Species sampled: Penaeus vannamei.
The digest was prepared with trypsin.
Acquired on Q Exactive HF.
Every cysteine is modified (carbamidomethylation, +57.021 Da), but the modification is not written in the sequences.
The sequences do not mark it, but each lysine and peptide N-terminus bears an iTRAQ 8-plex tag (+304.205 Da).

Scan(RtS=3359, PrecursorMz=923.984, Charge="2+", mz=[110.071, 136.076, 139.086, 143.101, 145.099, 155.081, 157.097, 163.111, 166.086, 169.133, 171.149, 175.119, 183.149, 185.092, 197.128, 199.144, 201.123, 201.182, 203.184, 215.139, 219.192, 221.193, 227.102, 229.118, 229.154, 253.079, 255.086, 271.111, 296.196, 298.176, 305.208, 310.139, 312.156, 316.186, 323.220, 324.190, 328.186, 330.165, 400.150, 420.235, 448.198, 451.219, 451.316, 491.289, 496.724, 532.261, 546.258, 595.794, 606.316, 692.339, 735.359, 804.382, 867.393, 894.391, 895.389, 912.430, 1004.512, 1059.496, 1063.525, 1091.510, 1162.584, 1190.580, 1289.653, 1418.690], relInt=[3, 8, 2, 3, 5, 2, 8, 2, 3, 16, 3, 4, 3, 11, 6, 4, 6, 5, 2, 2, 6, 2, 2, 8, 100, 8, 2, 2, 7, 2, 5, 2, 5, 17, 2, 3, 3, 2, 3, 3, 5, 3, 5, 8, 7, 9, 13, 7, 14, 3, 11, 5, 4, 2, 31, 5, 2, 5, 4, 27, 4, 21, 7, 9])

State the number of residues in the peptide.
13 residues in total.

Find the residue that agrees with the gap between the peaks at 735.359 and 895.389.
Here the gap is 160.030, a match for cysteine (C) with carbamidomethylation with its residue mass of 160.031.

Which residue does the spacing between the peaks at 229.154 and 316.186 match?
The gap equals 87.032 and corresponds to serine (S), which has a residue mass of 87.032.

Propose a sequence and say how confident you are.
{"WDECPVVVEISPL": "very strong, 99%"}

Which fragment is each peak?
157.097 -> internal SP-28; 169.133 -> internal PV-28; 171.149 -> internal VV-28; 185.092 -> internal SP; 197.128 -> internal PV; 199.144 -> internal VV; 201.123 -> internal IS; 229.118 -> internal VE; 229.154 -> y2; 296.196 -> internal PVV; 298.176 -> y3-18; 312.156 -> internal EIS-18; 316.186 -> y3; 328.186 -> internal VVE; 330.165 -> internal EIS; 491.289 -> b1; 606.316 -> b2; 735.359 -> b3; 867.393 -> a4; 895.389 -> b4; 1091.510 -> b6; 1162.584 -> a7; 1190.580 -> b7; 1289.653 -> b8; 1418.690 -> b9

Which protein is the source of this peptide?
UDP-N-acetylglucosamine diphosphorylase (C7M84_019157, A0A423SFM9), residues 796 to 808.

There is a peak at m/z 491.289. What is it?
For m/z 491.289, the assignment is b1: the first residue (W), charge 1+.